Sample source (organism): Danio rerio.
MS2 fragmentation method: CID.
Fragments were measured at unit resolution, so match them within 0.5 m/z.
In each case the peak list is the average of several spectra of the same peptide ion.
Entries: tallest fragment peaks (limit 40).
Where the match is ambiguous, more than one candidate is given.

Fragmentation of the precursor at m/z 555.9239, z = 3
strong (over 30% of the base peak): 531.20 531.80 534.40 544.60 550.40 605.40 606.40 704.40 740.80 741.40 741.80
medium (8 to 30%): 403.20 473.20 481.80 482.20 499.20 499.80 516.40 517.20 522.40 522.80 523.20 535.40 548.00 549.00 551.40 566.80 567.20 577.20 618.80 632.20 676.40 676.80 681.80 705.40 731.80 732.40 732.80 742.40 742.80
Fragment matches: 403.20 -> y3 +VER, 534.40 -> y4 +M, 605.40 -> y5 +A, 704.40 -> y6 +V, 618.80 -> y10^2+, 676.40 -> y11^2+ +D, 740.80 -> y12^2+ +E, 577.20 -> b5, 531.20 -> b9^2+, 566.80 -> b10^2+ +A, 681.80 -> b12^2+ +MV, 535.40 -> y4 isotope, 606.40 -> y5 isotope
Candidate: GQEDM[Oxidation]KEQVAMVER
Confidence: 99%
Other candidates: none found
Bond coverage: 9 of 13
Residues the ladder does not order: G1-Q2, K6-Q8, E13-R14